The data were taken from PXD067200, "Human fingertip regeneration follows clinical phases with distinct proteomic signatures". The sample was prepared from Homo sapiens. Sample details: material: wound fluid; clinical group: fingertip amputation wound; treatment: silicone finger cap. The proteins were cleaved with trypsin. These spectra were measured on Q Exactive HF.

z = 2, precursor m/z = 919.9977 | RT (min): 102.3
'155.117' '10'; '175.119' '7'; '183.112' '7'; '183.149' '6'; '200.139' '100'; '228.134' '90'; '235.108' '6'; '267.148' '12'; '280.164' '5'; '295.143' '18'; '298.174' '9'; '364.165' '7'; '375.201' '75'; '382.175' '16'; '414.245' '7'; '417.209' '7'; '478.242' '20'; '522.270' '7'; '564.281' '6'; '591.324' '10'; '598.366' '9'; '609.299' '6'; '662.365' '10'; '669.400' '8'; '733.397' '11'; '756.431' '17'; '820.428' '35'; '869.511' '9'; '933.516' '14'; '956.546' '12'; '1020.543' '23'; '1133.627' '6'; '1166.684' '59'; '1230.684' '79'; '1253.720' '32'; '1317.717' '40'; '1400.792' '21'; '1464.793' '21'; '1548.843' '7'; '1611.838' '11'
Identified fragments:
mz,ion
175.119,y1
478.242,y4
591.324,y5
662.365,y6
733.397,y7
820.428,y8
933.516,y9
1020.543,y10
1133.627,y11
1230.684,y12
1317.717,y13
1464.793,y14
1611.838,y15
228.134,b2
375.201,b3
522.270,b4
609.299,b5
414.245,y4-CH4SO
598.366,y6-CH4SO
669.400,y7-CH4SO
756.431,y8-CH4SO
869.511,y9-CH4SO
956.546,y10-CH4SO
1166.684,y12-CH4SO
1253.720,y13-CH4SO
1400.792,y14-CH4SO
200.139,a2
235.108,int(FS)
267.148,int(FF-CO)
280.164,int(SPL-H2O)
295.143,int(FF)
298.174,int(SPL)
364.165,int(FFS-H2O)
382.175,int(FFS)
Peptide call: NIFFSPLSLSAALGM[+15.9949]VR
Probability correct: 99%
Bonds covered: 13 of 16
Protein: Serpin B12 (SERPINB12, Q96P63)
Residues: 27-43
Species: Homo sapiens
Residues whose order the peaks leave open: N1-I2, G14-V16